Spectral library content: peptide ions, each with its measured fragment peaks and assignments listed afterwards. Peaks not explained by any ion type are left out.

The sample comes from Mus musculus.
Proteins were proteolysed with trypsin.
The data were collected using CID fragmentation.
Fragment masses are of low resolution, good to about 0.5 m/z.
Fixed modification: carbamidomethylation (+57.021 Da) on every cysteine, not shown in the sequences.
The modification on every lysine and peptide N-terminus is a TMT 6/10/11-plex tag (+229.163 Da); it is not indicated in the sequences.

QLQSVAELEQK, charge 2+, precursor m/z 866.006
330.1/48 a1
358.1/228 b1
376.2/114 y1
443.2/41 a2
471.1/159 b2
486.1/35 y2-H2O
487.2/52 y2-NH3
504.2/249 y2
505.3/28 y2 13C
571.3/37 a3
599.1/338 b3
600.1/104 b3 13C
633.2/182 y3
668.3/34 b4-H2O
686.3/168 b4
746.4/372 y4
785.3/295 b5
786.4/70 b5 13C
857.0/999 prec-H2O^2
875.2/137 y5
946.2/440 y6
947.3/81 y6 13C
985.3/277 b7
986.3/63 b7 13C
1045.4/162 y7
1046.3/44 y7 13C
1098.4/159 b8
1099.6/50 b8 13C
1132.6/394 y8
1227.5/252 b9
1228.6/59 b9 13C
1243.4/53 y9-NH3
1244.2/21 y9-NH3 13C
1260.4/166 y9
1261.3/69 y9 13C
1355.4/118 b10
1356.3/50 b10 13C
1373.5/239 y10
1374.5/108 y10 13C
Certainty: high

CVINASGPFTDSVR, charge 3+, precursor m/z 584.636
394.2/407 b5^2
411.3/512 y7^2
437.7/181 b6^2
439.8/347 y8^2
457.3/677 b7-H2O^2
466.2/97 b7^2
476.1/105 y4
477.3/15 y4 13C
483.3/137 y9^2
489.2/41 b2
518.8/47 y10^2
574.3/39 a3
575.7/209 y11^2
577.3/96 y5
578.7/999 prec-H2O^3
602.2/96 b3
638.9/152 b10^2
716.4/86 b4
739.7/21 b12^2
787.3/68 b5
821.3/386 y7
822.4/61 y7 13C
874.3/165 b6
875.3/19 b6 13C
878.3/208 y8
879.2/35 y8 13C
931.4/257 b7
932.3/32 b7 13C
965.3/126 y9
966.3/20 y9 13C
Certainty: high

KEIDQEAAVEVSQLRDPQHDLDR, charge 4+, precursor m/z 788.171
358.9/53 b2^2
403.4/82 y3
415.5/34 b3^2
473.1/484 b4^2
537.0/38 b5^2
587.4/43 b1
601.7/142 b6^2
637.1/127 b7^2
672.7/213 b8^2
722.3/134 b9^2
757.7/999 b16^3
836.3/41 b11^2
862.4/21 y7-H2O
880.4/337 y7
881.4/127 y7 13C
916.8/295 b20^3
939.7/57 y16^2
944.5/26 b4
945.6/12 b4 13C
975.2/101 y17^2
992.9/396 b22^3
1039.5/21 y18^2
1104.0/230 y19^2
1326.6/26 b8-NH3
1327.6/21 b8-NH3 13C
Certainty: high